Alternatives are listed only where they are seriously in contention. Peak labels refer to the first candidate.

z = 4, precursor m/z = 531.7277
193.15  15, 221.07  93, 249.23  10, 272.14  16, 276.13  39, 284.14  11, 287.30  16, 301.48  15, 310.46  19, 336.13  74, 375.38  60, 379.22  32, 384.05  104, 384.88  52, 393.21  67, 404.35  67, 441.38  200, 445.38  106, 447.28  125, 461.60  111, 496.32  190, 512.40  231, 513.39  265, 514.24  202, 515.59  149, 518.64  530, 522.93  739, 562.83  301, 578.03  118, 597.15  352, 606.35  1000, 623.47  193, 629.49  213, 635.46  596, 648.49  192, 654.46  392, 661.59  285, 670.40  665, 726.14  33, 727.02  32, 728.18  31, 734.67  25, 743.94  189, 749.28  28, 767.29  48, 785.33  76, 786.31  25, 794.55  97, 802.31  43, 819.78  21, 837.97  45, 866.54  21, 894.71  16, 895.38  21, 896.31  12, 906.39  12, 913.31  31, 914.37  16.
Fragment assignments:
y8++: 512.40
y9++: 562.83
y10++: 606.35
y11++: 670.40
y11+++: 447.28
y12++: 743.94
y12+++: 496.32
y13++: 794.55
y14++: 837.97
y15++: 866.54
y15+++: 578.03
y16+++: 597.15
y17+++: 635.46
y18+++: 654.46
b2+: 221.07
b3+: 336.13
b4+: 393.21
b8+: 785.33
b9+: 913.31
b8-H2O+: 767.29
b8+ 13C: 786.31
b9+ 13C: 914.37
Candidates: {"YGDGGSTFQSTTGHC(+57.02)VHM(+15.99)R(+10.01)": "probable", "YGDGGSTFQSTTGHC(+57.02)VH(+15.99)MR(+10.01)": "outside chance"}
PTMs: carbamidomethylation on C15, oxidation on M18 and a heavy SILAC label on R19
Elemental formula: C80[13C]6H128N24[15N]4O31S2
Theoretical neutral mass: 2122.8824 Da
Error: -0.4 ppm
Explained intensity: 55%
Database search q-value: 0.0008
Source protein: Heterogeneous nuclear ribonucleoprotein H (HNRNPH1, P31943)
Organism: Homo sapiens
Neutral mass: 2122.882 Da

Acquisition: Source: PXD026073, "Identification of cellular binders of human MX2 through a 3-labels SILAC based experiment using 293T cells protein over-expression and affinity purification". Species of origin: Homo sapiens. SILAC-labelled 293T cells transfected with tagged constructs; streptavidin affinity purification; pooled samples on SDS-PAGE, in-gel trypsin digestion; nanoLC C18 reversed phase, Orbitrap Velos Pro, data-dependent Top20 CID. Conditions of this sample: strain: 293T; material: cell lysate; extract: streptavidin affinity purification. Enzyme used for proteolysis: trypsin. Spectra from LTQ Orbitrap Velos. MS2 resolution: low (0.5 m/z tolerance).